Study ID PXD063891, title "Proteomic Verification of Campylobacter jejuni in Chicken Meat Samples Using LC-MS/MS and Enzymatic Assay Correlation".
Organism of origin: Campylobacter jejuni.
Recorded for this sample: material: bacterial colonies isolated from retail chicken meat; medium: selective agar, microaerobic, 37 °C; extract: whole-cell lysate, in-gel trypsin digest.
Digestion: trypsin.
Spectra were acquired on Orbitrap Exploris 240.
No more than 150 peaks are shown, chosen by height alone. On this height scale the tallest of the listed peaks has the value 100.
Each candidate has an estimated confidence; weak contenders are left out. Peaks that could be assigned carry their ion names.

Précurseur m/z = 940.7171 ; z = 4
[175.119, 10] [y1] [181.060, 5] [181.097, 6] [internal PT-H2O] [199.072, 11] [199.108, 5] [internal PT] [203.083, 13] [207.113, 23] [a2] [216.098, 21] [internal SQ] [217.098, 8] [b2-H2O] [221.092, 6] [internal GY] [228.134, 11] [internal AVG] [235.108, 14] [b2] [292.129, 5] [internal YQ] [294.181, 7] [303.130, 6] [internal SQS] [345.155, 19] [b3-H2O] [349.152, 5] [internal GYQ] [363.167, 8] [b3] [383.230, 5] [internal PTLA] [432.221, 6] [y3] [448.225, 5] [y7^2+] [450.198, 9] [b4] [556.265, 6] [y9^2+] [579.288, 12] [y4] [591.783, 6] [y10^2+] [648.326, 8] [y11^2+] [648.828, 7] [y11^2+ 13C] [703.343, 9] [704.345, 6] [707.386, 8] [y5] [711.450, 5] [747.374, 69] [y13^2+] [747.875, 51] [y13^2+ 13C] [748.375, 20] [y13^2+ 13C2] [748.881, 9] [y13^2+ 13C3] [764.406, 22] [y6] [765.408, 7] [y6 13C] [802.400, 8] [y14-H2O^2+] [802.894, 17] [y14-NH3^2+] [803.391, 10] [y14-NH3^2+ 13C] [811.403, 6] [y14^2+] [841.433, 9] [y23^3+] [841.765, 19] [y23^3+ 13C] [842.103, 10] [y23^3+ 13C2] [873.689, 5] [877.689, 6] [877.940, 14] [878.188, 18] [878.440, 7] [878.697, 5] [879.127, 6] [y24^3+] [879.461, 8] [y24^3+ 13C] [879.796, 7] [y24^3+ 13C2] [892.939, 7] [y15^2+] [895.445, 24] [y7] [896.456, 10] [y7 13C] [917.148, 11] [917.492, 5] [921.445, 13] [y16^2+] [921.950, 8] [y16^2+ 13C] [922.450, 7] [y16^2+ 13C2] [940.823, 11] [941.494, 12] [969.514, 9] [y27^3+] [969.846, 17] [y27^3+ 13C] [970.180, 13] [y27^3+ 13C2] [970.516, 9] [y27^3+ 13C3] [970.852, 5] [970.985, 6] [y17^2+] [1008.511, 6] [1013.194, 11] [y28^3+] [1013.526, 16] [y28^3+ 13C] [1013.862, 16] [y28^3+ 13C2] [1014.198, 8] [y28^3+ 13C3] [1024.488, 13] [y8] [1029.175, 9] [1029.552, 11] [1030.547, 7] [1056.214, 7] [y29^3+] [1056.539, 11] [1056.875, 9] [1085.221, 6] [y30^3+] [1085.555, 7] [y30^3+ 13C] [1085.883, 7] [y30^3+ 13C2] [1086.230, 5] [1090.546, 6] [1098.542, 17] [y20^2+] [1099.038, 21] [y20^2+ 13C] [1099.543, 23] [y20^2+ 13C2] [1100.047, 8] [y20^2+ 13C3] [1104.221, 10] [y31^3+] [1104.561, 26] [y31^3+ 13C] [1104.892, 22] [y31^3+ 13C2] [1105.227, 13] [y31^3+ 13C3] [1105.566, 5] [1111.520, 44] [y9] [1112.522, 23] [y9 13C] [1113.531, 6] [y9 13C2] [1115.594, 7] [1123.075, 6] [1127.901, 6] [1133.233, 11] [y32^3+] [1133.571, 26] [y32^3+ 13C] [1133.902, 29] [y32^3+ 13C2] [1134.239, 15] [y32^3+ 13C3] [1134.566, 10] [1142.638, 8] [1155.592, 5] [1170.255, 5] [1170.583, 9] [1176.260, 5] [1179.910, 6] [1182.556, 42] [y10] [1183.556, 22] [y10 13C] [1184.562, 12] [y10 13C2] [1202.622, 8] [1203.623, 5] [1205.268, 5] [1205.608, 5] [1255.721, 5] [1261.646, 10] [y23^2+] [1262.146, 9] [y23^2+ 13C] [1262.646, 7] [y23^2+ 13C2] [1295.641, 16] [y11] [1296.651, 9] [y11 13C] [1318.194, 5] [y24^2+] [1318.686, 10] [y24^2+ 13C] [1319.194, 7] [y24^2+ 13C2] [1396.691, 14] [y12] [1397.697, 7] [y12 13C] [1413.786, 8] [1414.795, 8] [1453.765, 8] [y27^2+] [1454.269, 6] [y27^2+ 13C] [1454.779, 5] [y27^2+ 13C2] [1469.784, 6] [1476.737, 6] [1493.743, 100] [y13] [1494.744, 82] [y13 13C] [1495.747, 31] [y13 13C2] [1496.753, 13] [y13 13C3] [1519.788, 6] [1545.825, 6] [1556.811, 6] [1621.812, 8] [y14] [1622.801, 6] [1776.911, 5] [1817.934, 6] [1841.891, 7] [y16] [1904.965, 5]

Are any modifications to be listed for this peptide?
No modifications to list.

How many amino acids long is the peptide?
The peptide is 35 residues long.

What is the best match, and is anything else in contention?
FSQSGSEMSALLGRIPSAVGYQPTLASEMGKFQER 99%

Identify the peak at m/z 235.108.
That's b2 at m/z 235.108, in other words the first 2 residues (FS), charge 1+.

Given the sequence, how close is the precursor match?
The computed m/z is 940.7172; the error is therefore -0.1 ppm.

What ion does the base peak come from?
The peak at m/z 1493.743 is assigned to y13, which represents the last 13 residues (PTLASEMGKFQER), charge 1+.

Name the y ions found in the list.
y1, y3, y4, y5, y6, y7, y8, y9, y10, y11, y12, y13, y14, y15, y16, y17, y20, y23, y24, y27, y28, y29, y30, y31 and y32.